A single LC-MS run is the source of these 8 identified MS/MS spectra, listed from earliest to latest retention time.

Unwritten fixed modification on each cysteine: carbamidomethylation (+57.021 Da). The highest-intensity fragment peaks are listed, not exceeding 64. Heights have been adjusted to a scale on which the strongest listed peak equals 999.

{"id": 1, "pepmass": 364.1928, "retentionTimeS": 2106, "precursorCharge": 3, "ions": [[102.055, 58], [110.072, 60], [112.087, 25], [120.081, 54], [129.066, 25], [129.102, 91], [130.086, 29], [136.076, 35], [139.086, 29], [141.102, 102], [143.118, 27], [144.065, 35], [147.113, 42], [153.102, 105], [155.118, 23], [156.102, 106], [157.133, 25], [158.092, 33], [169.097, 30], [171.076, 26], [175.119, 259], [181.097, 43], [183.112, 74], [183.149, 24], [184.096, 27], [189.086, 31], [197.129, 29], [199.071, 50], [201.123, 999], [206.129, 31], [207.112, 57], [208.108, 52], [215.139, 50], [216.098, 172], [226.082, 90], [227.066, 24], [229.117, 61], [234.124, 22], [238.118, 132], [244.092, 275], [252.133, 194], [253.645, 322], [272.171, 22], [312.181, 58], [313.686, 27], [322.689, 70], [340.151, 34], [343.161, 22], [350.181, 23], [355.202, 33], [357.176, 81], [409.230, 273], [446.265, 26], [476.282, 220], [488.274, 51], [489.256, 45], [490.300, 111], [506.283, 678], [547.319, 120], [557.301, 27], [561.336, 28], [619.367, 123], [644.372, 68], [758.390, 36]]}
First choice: DINELPPHR (prob. 99%)
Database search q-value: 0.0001
Fragment matches: 102.055 (E immonium); 110.072 (H immonium); 112.087 (R-NH3 immonium); 158.092 (y1-NH3+); 175.119 (y1+); 201.123 (a2+); 216.098 (int(NE-CO)); 226.082 (int(NE-H2O)); 229.117 (b2+); 244.092 (int(NE)); 253.645 (y4++); 312.181 (y2+); 343.161 (b3+); 357.176 (int(INE)); 409.230 (y3+); 488.274 (y8++); 489.256 (y4-NH3+); 506.283 (y4+); 619.367 (y5+)

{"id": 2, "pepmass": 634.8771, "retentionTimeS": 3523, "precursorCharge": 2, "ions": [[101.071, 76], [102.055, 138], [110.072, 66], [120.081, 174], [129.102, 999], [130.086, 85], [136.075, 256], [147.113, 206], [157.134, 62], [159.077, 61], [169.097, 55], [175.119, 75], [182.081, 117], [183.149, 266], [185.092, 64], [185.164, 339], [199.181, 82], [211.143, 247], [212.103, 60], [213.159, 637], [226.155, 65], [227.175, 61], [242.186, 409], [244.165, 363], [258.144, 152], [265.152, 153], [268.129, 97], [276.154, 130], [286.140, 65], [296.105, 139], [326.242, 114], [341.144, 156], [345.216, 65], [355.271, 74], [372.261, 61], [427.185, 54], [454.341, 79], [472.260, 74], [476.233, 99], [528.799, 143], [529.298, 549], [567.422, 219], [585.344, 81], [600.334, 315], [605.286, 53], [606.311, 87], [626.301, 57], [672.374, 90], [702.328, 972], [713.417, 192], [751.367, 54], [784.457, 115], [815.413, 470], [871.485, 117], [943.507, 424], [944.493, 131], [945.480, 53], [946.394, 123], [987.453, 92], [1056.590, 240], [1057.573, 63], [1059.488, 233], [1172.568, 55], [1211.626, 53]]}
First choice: VLIKIPEAEEK (prob. 99%)
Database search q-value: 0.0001
From protein: 20 kDa chaperonin, chloroplastic (AXG93_1040s1240, A0A176VF36)
Fragment matches: 102.055 (E immonium); 129.102 (y1-H2O+); 130.086 (y1-NH3+); 147.113 (y1+); 185.164 (a2+); 213.159 (b2+); 258.144 (y2-H2O+); 276.154 (y2+); 326.242 (b3+); 355.271 (int(LIK)); 454.341 (b4+); 472.260 (y8++); 476.233 (y4+); 528.799 (y9++); 567.422 (b5+); 585.344 (y10++); 702.328 (y6+); 815.413 (y7+); 943.507 (y8+); 1056.590 (y9+)

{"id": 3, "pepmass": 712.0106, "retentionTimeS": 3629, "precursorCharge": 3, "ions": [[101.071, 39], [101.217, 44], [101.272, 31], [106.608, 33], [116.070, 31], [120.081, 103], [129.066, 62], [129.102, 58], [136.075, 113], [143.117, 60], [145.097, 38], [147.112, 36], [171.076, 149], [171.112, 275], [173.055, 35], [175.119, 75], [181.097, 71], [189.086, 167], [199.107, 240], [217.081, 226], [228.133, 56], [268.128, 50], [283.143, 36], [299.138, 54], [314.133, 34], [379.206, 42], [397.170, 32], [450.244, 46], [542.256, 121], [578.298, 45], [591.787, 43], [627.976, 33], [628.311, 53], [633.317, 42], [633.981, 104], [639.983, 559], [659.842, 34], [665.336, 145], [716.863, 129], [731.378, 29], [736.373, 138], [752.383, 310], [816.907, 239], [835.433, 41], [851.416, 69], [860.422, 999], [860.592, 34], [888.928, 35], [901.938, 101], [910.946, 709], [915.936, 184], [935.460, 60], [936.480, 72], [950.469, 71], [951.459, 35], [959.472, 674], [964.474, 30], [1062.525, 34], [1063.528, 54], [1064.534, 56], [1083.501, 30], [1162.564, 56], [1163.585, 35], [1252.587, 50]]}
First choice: TDPTSEANRPTEVASQAFGR (prob. 99%)
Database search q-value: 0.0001
Fragment matches: 101.071 (Q immonium); 120.081 (F immonium); 143.117 (int(VA-CO)); 171.112 (int(VA)); 175.119 (y1+); 181.097 (int(PT-H2O)); 189.086 (a2+); 199.107 (int(PT)); 217.081 (b2+); 314.133 (b3+); 379.206 (y3+); 397.170 (b4-H2O+); 450.244 (y4+); 578.298 (y5+); 639.983 (y18+++); 659.842 (y12++); 665.336 (y6+); 716.863 (y13++); 736.373 (y7+); 752.383 (y14++); 816.907 (y15++); 835.433 (y8+); 851.416 (y16-H2O++); 860.422 (y16++); 901.938 (y17-H2O++); 910.946 (y17++); 950.469 (y18-H2O++); 959.472 (y18++); 964.474 (y9+); 1162.564 (y11+)

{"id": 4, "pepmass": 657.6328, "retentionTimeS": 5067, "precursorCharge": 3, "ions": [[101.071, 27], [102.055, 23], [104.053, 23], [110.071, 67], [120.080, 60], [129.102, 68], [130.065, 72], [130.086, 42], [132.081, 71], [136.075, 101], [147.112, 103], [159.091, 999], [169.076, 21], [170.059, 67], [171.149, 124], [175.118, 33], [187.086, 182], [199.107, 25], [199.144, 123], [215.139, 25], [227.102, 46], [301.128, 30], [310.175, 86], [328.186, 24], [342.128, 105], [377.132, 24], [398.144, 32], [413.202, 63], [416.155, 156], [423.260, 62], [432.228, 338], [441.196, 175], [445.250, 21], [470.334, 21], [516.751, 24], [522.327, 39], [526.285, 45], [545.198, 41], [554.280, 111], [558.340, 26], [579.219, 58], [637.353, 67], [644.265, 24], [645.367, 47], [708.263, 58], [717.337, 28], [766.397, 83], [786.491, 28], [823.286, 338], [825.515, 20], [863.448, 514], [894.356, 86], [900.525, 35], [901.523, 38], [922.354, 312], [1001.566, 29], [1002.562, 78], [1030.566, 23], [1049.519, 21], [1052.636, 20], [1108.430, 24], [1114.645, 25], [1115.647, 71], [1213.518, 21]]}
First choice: DYHYEDVWPEDVIYK (prob. 99%)
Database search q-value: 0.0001
From protein: Light-independent protochlorophyllide reductase iron-sulfur ATP-binding protein (chlL, P06267)
Fragment matches: 102.055 (E immonium); 110.071 (H immonium); 129.102 (y1-H2O+); 130.086 (y1-NH3+); 136.075 (Y immonium); 147.112 (y1+); 159.091 (W immonium); 199.107 (int(PE-CO)); 227.102 (int(PE)); 301.128 (int(YH)); 310.175 (y2+); 328.186 (int(DVI)); 342.128 (int(PED)); 398.144 (b3-H2O+); 416.155 (b3+); 423.260 (y3+); 432.228 (y7++); 441.196 (int(PEDV)); 516.751 (y8-NH3++); 522.327 (y4+); 545.198 (int(HYED)); 554.280 (int(PEDVI)); 579.219 (b4+); 637.353 (y5+); 708.263 (b5+); 766.397 (y6+); 823.286 (b6+); 863.448 (y7+); 894.356 (a7+); 922.354 (b7+); 1049.519 (y8+); 1108.430 (b8+)

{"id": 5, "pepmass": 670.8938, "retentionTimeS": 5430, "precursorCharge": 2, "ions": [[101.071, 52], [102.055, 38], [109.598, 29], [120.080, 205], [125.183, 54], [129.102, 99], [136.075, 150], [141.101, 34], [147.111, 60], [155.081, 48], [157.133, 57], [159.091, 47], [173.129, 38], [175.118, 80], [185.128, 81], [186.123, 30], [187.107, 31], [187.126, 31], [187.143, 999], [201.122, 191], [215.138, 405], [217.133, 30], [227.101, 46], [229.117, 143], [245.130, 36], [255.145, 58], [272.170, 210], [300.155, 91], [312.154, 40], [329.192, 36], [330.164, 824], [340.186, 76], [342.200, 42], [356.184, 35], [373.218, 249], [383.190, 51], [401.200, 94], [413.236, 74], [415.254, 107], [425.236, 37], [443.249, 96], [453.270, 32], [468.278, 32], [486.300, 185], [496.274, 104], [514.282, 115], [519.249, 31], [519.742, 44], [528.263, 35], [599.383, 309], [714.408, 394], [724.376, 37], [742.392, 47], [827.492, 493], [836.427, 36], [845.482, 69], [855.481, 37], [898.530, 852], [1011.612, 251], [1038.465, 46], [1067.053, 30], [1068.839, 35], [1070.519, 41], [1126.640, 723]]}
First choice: TLDIALDLITPR (prob. 99%)
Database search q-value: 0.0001
From protein: Coatomer subunit beta (AXG93_369s1130, A0A176VSJ2)
Fragment matches: 157.133 (int(IA-CO)); 175.118 (y1+); 185.128 (int(IA)); 187.143 (a2+); 201.122 (int(LD-CO)); 215.138 (b2+); 229.117 (int(LD)); 255.145 (y2-NH3+); 272.170 (y2+); 300.155 (int(DIA)); 312.154 (b3-H2O+); 330.164 (b3+); 342.200 (int(LDI)); 373.218 (y3+); 413.236 (int(LDIA)); 415.254 (a4+); 425.236 (b4-H2O+); 443.249 (b4+); 486.300 (y4+); 496.274 (b5-H2O+); 514.282 (b5+); 599.383 (y5+); 714.408 (y6+); 724.376 (b7-H2O+); 742.392 (b7+); 827.492 (y7+); 855.481 (b8+); 898.530 (y8+); 1011.612 (y9+); 1126.640 (y10+)

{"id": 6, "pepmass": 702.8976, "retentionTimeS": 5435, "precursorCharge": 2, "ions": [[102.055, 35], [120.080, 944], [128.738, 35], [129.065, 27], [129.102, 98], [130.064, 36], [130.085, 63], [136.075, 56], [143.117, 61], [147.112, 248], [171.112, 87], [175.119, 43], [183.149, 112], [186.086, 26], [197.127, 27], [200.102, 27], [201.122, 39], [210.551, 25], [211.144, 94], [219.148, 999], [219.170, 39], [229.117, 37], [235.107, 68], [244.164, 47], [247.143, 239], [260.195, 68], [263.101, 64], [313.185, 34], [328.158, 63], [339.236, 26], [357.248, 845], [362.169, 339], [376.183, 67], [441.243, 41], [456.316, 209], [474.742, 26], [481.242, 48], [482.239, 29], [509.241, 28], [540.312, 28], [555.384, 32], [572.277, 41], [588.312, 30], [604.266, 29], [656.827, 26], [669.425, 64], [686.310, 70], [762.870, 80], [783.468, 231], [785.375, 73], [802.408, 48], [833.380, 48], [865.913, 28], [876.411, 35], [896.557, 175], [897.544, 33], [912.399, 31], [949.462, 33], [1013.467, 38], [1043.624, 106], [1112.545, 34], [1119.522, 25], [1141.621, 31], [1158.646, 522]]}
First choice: FVDFLNNVVPIK (prob. 99%)
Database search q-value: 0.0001
From protein: 60S ribosomal export protein NMD3 (Mp_7g19550, A0AAF6C1H1)
Fragment matches: 120.080 (F immonium); 129.102 (y1-H2O+); 130.085 (y1-NH3+); 147.112 (y1+); 183.149 (int(PI-CO)); 197.127 (int(VP)); 211.144 (int(PI)); 219.148 (a2+); 235.107 (int(DF-CO)); 247.143 (b2+); 260.195 (y2+); 263.101 (int(DF)); 313.185 (int(NVV)); 328.158 (int(NNV)); 339.236 (y3-H2O+); 357.248 (y3+); 362.169 (b3+); 376.183 (int(DFL)); 441.243 (int(LNNV)); 456.316 (y4+); 481.242 (a4+); 509.241 (b4+); 555.384 (y5+); 669.425 (y6+); 783.468 (y7+); 833.380 (b7-NH3+); 896.557 (y8+); 1043.624 (y9+); 1141.621 (y10-NH3+); 1158.646 (y10+)

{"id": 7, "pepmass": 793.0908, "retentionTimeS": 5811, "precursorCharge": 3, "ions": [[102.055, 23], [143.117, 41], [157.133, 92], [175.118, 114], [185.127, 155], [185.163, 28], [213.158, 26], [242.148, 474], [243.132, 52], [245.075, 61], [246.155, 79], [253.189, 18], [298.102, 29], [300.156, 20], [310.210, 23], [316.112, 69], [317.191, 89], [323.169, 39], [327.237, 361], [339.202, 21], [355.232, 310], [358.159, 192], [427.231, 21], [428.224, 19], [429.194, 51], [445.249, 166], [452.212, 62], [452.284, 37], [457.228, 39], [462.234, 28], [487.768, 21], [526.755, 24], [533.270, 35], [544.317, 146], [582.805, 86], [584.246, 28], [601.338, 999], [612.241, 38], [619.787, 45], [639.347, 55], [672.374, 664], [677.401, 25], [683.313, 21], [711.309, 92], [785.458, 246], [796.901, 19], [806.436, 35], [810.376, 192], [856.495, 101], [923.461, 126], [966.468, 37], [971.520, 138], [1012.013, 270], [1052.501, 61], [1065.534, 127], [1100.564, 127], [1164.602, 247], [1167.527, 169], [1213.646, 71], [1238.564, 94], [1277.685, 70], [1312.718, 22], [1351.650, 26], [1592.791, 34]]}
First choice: ALGLPPQECVVIEDALAGVQAAR (prob. 99%)
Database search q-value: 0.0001
Fragment matches: 102.055 (E immonium); 157.133 (a2+); 175.118 (y1+); 185.127 (b2+); 185.163 (int(VI-CO)); 213.158 (int(VI)); 242.148 (b3+); 243.132 (int(IE)); 245.075 (int(ED)); 246.155 (y2+); 298.102 (int(EDA-H2O)); 300.156 (int(DAL)); 316.112 (int(EDA)); 317.191 (y3+); 323.169 (int(PPQ)); 327.237 (a4+); 355.232 (b4+); 358.159 (int(IED)); 428.224 (y4-NH3+); 429.194 (int(IEDA)); 445.249 (y4+); 452.212 (int(PPQE)); 452.284 (b5+); 457.228 (int(VIED)); 544.317 (y5+); 601.338 (y6+); 612.241 (int(PPQEC)); 672.374 (y7+); 677.401 (b7+); 711.309 (int(PPQECV)); 785.458 (y8+); 806.436 (b8+); 856.495 (y9+); 966.468 (b9+); 971.520 (y10+); 1012.013 (y19++); 1065.534 (b10+); 1100.564 (y11+); 1164.602 (b11+); 1213.646 (y12+); 1277.685 (b12+); 1312.718 (y13+); 1592.791 (b15+)

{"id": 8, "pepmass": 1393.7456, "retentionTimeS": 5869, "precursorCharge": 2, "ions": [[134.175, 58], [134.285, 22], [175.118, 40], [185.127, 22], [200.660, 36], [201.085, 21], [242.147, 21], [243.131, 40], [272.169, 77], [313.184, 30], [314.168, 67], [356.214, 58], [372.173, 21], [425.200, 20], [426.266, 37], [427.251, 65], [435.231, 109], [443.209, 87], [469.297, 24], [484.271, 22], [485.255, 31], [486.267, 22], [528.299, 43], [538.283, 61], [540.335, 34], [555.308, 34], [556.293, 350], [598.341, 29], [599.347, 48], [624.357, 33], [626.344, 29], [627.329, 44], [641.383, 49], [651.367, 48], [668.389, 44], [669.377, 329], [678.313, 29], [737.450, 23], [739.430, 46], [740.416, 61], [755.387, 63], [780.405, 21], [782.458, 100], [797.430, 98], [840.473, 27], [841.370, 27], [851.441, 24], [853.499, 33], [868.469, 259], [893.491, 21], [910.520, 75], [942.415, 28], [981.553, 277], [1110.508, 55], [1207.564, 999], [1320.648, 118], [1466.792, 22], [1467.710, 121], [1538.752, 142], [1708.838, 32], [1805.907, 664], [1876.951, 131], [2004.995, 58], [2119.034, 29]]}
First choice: IAELEIIQAPGLAFLPPATYQDYPR (prob. 99%)
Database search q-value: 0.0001
From protein: PPIase cyclophilin-type domain-containing protein (AXG93_2884s1190, A0A176WNB5)
Fragment matches: 175.118 (y1+); 185.127 (b2+); 201.085 (int(AE)); 242.147 (int(IQ)); 243.131 (int(EL)); 272.169 (y2+); 313.184 (int(IQA)); 314.168 (b3+); 356.214 (int(LEI)); 372.173 (int(ELE)); 426.266 (int(IIQA)); 427.251 (b4+); 435.231 (y3+); 443.209 (int(AELE)); 469.297 (int(LEII)); 484.271 (int(EIIQ)); 485.255 (int(ELEI)); 486.267 (int(PGLAF)); 528.299 (a5+); 538.283 (b5-H2O+); 556.293 (b5+); 599.347 (int(PGLAFL)); 641.383 (a6+); 651.367 (b6-H2O+); 669.377 (b6+); 678.313 (y5+); 782.458 (b7+); 841.370 (y6+); 893.491 (b8-NH3+); 910.520 (b8+); 942.415 (y7+); 981.553 (b9+); 1110.508 (y9+); 1207.564 (y10+); 1320.648 (y11+); 1467.710 (y12+); 1538.752 (y13+); 1805.907 (y16+); 1876.951 (y17+); 2004.995 (y18+)

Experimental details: The sample was taken from Marchantia polymorpha. The sample: run type: fraction series; material: thallus with rhizoids; pooled conditions: Tak-1, Tak-2, Mpfer-1, Mpmri-1; extract: strong cation exchange fractionation; fraction: SCX fraction 7. The proteins had been digested by trypsin. Acquisition details: instrument Q Exactive Plus, fragmentation HCD.